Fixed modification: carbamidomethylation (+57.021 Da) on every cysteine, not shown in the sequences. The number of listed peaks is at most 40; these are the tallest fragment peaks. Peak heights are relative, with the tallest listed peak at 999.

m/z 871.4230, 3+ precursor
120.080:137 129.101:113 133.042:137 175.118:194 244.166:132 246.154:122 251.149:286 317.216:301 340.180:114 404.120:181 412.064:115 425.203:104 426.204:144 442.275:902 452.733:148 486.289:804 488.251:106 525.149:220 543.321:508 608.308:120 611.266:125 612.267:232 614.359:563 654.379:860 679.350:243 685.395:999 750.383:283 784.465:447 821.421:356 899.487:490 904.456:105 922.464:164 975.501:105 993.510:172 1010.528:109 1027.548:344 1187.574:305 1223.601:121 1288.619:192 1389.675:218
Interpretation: LHTAANAAATATETTCQDVAATPVAR
ID confidence: 0.99
Elemental formula: C107H178N34O40S | Calculated mass: 2611.2660 Da | Error: -7.2 ppm | Backbone bonds with an ion: 19 of 25 | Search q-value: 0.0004
Annotated peaks:
175.118  y1
246.154  y2
442.275  y4
543.321  y5
614.359  y6
685.395  y7
784.465  y8
899.487  y9
1027.548  y10
1187.574  y11
1288.619  y12
1389.675  y13
251.149  b2
608.308  b6
679.350  b7
340.180  b7++
750.383  b8
821.421  b9
922.464  b10
993.510  b11
1223.601  b13
1010.528  y10-NH3
904.456  b10-H2O
452.733  b10-H2O++
975.501  b11-H2O
488.251  b11-H2O++
404.120  internal CQD
133.042  immonium C(cam)

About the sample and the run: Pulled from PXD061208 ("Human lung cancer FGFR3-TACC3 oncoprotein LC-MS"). Sampled organism(s): Homo sapiens. Digested with trypsin. Fragment spectra were generated by HCD and measured on Orbitrap Exploris 480.